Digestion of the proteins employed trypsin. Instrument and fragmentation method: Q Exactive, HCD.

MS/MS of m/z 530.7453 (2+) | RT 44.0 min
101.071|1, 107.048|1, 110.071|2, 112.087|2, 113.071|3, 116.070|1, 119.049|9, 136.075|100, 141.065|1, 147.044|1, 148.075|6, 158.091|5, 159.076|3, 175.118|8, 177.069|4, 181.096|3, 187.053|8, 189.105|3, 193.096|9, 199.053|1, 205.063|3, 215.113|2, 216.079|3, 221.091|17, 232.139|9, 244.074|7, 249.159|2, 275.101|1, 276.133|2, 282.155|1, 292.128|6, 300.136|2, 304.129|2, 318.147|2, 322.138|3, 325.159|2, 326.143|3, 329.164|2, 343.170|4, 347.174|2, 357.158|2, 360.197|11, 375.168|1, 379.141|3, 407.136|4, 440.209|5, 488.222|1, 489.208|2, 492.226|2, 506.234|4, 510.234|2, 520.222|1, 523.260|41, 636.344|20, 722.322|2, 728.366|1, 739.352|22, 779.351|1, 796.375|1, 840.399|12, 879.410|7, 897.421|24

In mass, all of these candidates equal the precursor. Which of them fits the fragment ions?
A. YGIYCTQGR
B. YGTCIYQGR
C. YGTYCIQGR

The answer is B. b and y ions matched to peaks: 6 for A, 10 for B and 8 for C.

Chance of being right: 99%
Assigned peaks: {"y1": 175.118, "y2": 232.139, "y3": 360.197, "y4": 523.260, "y5": 636.344, "y6": 739.352, "y7": 840.399, "y8": 897.421, "b2": 221.091, "b3": 322.138, "y1-NH3": 158.091, "y2-NH3": 215.113, "y3-NH3": 343.170, "y4-NH3": 506.234, "y6-NH3": 722.322, "y8-H2O": 879.410, "y8-H2O++": 440.209, "b3-H2O": 304.129, "b4-H2O": 407.136, "b5-H2O": 520.222, "a2": 193.096, "internal GT-H2O": 141.065, "internal GT": 159.076, "internal TC-CO": 177.069, "internal TC-H2O": 187.053, "internal TC": 205.063, "internal YQ": 292.128, "internal TCI-H2O": 300.136, "internal TCI": 318.147, "internal GTCI": 375.168, "Q immonium": 101.071, "R-NH3 immonium": 112.087, "Y immonium": 136.075}